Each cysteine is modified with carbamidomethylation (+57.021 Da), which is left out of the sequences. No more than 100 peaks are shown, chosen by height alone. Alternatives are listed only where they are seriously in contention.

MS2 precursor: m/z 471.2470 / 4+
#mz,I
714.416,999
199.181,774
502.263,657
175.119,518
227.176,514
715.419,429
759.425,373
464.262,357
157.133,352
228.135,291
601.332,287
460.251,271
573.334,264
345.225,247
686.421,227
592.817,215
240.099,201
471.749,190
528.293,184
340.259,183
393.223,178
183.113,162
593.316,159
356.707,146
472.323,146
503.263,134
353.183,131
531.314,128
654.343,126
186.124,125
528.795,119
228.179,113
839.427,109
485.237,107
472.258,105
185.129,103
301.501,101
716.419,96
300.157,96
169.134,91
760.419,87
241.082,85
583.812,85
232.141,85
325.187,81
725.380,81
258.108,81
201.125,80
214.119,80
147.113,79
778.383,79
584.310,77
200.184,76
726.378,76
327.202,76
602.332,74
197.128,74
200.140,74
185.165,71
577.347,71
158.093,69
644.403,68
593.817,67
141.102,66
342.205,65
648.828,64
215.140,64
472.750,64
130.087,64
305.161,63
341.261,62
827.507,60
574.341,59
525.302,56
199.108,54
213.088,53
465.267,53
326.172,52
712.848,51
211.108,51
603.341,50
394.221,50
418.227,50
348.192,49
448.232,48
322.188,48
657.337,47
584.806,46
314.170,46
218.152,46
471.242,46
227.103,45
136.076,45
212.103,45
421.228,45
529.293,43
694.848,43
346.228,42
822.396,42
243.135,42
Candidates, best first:
1) LNVNQEELTEHLMRR 0.99
Modified residues: none | Formula: C78H132N26O26S | Share of listed intensity explained: 19% | Cleavages seen: 8 of 14 | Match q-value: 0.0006 | Protein match: Trigger factor (tig, A0ABY6I559) | Location: 367-381 | Taxon: Streptomyces peucetius | Measured neutral mass: 1880.959 Da | Order not shown by the fragments: L1-N2, N4-Q5, L8-T9, H11-R14
What each peak is: 175.119 (y1) | 228.135 (b2) | 592.817 (y9(2+)) | 528.293 (y8(2+)) | 593.316 (y9(2+) iso1) | 356.707 (y5(2+)) | 528.795 (y8(2+) iso1) | 583.812 (y9-18(2+)) | 778.383 (y12(2+)) | 584.310 (y9-18(2+) iso1) | 327.202 (b3) | 200.140 (a2) | 158.093 (y1-17) | 593.817 (y9(2+) iso2) | 648.828 (y10-17(2+)) | 712.848 (y11-17(2+)) | 211.108 (b2-17) | 348.192 (y5-17(2+)) | 657.337 (y10(2+)) | 584.806 (y9-18(2+) iso2) | 421.228 (y6(2+)) | 529.293 (y8(2+) iso2)

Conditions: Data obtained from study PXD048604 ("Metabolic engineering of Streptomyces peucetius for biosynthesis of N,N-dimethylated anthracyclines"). Species of origin: Streptomyces peucetius subsp. caesius. Cleavage enzyme: trypsin. Measured on Q Exactive HF (HCD).